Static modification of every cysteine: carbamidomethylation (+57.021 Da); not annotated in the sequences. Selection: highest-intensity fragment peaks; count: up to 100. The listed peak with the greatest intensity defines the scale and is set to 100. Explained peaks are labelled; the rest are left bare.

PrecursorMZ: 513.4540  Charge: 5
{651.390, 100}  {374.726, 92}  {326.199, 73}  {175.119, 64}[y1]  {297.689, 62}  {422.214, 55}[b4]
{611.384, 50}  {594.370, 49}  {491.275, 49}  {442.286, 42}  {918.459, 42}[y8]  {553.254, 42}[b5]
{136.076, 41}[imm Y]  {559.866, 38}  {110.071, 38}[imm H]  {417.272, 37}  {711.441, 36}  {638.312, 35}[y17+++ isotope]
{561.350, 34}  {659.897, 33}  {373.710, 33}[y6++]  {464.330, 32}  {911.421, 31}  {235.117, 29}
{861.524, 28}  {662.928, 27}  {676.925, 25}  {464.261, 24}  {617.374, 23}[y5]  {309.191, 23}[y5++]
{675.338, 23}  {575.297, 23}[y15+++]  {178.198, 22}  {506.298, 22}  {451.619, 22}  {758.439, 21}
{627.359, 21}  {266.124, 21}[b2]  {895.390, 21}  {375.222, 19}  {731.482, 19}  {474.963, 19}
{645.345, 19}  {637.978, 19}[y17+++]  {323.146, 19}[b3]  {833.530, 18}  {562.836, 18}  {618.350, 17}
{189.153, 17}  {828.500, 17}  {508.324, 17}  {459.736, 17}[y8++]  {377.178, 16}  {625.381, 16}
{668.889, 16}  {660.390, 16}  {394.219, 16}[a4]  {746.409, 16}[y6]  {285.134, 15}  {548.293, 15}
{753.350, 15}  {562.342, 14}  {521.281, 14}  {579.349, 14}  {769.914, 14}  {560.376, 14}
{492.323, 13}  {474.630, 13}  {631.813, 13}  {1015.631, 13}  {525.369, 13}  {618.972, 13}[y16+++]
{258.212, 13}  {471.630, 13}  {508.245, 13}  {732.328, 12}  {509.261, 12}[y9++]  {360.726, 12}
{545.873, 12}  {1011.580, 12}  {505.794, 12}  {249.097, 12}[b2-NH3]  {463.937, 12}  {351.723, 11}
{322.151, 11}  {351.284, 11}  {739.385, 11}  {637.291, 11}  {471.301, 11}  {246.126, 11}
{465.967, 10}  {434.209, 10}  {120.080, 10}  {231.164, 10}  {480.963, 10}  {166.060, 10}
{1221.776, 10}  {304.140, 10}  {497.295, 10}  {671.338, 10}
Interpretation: HQGVMVGMGQK[Dimethyl]DSYVGDEAQSK[Dimethyl]R [fair, 75%]

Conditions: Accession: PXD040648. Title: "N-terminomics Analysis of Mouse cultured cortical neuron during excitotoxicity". Organism of origin: Mus musculus. RIPA lysates, acetone precipitation, reduction/alkylation, light/heavy formaldehyde dimethylation, 1:1 mixing, trypsin digestion, polyglycerol-aldehyde negative selection of N-terminal peptides (TAILS), SDB-RPS desalting, fractionation, LC-MS/MS on LTQ-Orbitrap. Proteolysis: trypsin. Instrument: LTQ Orbitrap, HCD.